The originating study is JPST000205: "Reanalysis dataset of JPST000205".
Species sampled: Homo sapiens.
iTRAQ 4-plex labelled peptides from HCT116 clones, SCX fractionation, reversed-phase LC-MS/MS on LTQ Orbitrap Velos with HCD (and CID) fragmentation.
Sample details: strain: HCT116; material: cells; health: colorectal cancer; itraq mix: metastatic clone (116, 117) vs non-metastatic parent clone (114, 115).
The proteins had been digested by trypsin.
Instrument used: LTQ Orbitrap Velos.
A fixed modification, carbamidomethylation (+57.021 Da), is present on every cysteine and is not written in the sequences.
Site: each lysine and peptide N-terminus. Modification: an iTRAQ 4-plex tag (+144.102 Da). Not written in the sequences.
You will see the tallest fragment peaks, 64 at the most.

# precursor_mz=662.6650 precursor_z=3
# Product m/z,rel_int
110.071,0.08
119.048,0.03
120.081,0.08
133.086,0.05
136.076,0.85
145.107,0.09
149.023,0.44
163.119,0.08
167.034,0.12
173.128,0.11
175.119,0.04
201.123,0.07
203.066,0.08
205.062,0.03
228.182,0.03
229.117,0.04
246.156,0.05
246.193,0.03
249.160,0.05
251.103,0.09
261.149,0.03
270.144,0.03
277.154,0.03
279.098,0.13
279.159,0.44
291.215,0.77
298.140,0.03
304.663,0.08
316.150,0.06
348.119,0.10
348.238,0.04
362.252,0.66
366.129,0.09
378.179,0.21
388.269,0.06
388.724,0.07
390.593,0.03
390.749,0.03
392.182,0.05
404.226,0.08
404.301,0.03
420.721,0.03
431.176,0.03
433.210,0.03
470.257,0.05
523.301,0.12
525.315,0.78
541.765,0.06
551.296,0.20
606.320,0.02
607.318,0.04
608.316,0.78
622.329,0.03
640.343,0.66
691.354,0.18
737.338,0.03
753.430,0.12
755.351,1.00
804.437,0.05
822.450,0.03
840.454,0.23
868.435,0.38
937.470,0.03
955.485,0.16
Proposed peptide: TTGFGM(ox)IYDSLDYAK
Est. probability: 0.99
Modifications: oxidation on M6
Formula: C84[13C]6H136N18[15N]2O28S
Calculated mass: 1984.9696 Da
Precursor error: +1.8 ppm
Explained intensity: 79%
Bonds covered: 13 of 14
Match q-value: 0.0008
Protein match: Small ribosomal subunit protein eS24 (RPS24, P62847)
Location: 69-83
Taxon: Homo sapiens
Neutral mass: 1984.973 Da
Order not shown by the fragments: T2-G3
Fragment annotation: 120.081 -> immonium F | 136.076 -> immonium Y | 173.128 -> int(SL-CO) | 201.123 -> int(SL) | 203.066 -> int(DS) | 205.062 -> int(GM(ox)) | 229.117 -> int(LD) | 246.156 -> b1 | 249.160 -> int(IY-CO) | 251.103 -> int(YD-CO) | 277.154 -> int(IY) | 279.098 -> int(YD) | 291.215 -> y1 | 298.140 -> int(DSL-H2O) | 316.150 -> int(DSL) | 348.119 -> int(YDS-H2O) | 362.252 -> y2 | 366.129 -> int(YDS) | 392.182 -> int(IYD) | 404.226 -> b3 | 431.176 -> int(DSLD) | 523.301 -> a4 | 525.315 -> y3 | 551.296 -> b4 | 607.318 -> y9-H2O 2+ | 608.316 -> b5 | 622.329 -> y4-H2O | 640.343 -> y4 | 691.354 -> b6-CH4SO | 737.338 -> b6-H2O | 753.430 -> y5 | 755.351 -> b6 | 804.437 -> b7-CH4SO | 822.450 -> y6-H2O | 840.454 -> y6 | 868.435 -> b7 | 937.470 -> y7-H2O | 955.485 -> y7